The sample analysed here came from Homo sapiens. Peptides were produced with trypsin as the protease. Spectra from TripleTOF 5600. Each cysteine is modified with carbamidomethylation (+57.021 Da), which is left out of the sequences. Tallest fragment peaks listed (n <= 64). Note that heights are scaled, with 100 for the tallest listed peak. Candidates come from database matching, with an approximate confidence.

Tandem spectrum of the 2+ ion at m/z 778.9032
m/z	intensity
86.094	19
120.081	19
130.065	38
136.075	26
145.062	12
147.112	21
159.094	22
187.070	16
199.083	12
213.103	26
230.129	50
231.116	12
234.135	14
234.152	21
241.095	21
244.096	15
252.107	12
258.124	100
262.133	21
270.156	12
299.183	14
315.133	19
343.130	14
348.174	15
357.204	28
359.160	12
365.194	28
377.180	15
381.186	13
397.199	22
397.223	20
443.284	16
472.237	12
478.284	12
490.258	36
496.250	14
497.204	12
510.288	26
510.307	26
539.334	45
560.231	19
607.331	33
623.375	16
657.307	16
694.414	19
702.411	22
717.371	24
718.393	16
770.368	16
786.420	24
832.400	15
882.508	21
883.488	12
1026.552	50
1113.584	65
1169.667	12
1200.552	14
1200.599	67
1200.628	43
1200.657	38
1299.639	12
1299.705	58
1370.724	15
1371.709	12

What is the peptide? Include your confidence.
WAVSSGSSTALLYSK
Posterior probability: 99%

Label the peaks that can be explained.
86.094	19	imm. L/I
120.081	19	unknown
130.065	38	unknown
136.075	26	imm. Y
145.062	12	unknown
147.112	21	y1
159.094	22	imm. W
187.070	16	unknown
199.083	12	unknown
213.103	26	unknown
230.129	50	a2
231.116	12	unknown
234.135	14	unknown
234.152	21	unknown
241.095	21	unknown
244.096	15	unknown
252.107	12	unknown
258.124	100	b2
262.133	21	unknown
270.156	12	unknown
299.183	14	unknown
315.133	19	unknown
343.130	14	unknown
348.174	15	unknown
357.204	28	unknown
359.160	12	unknown
365.194	28	unknown
377.180	15	unknown
381.186	13	unknown
397.199	22	unknown
397.223	20	unknown
443.284	16	unknown
472.237	12	unknown
478.284	12	unknown
490.258	36	unknown
496.250	14	unknown
497.204	12	unknown
510.288	26	y4
510.307	26	unknown
539.334	45	unknown
560.231	19	unknown
607.331	33	unknown
623.375	16	y5
657.307	16	b7-H2O
694.414	19	y6
702.411	22	unknown
717.371	24	unknown
718.393	16	unknown
770.368	16	unknown
786.420	24	unknown
832.400	15	unknown
882.508	21	y8
883.488	12	unknown
1026.552	50	y10
1113.584	65	y11
1169.667	12	unknown
1200.552	14	unknown
1200.599	67	y12
1200.628	43	unknown
1200.657	38	unknown
1299.639	12	unknown
1299.705	58	unknown
1370.724	15	y14
1371.709	12	unknown

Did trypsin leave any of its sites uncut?
It has none.